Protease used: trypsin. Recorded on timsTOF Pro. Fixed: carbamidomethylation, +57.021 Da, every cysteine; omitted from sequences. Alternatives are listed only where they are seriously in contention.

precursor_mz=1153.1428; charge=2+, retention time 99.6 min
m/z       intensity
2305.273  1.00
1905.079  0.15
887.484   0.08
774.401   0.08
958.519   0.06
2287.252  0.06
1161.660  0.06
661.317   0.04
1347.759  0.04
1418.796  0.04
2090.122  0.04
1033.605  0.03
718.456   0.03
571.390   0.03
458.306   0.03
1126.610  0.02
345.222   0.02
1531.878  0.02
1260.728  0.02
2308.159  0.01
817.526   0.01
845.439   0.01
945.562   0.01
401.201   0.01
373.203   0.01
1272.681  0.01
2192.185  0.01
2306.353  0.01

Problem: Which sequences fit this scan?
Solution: ITGEPYLLASVQSEVFLLGLR
Confidence: 99%
Alternatives: none in contention

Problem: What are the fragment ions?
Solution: y3 at 345.222; y4 at 458.306; y5 at 571.390; y6 at 718.456; y7 at 817.526; y9 at 1033.605; y10 at 1161.660; y11 at 1260.728; y12 at 1347.759; y13 at 1418.796; y14 at 1531.878; y17 at 1905.079; y20 at 2192.185; b4 at 401.201; b6 at 661.317; b7 at 774.401; b8 at 887.484; b9 at 958.519; b12 at 1272.681; b11-H2O at 1126.610; prec at 2305.273

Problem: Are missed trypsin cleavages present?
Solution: Missed sites: 0.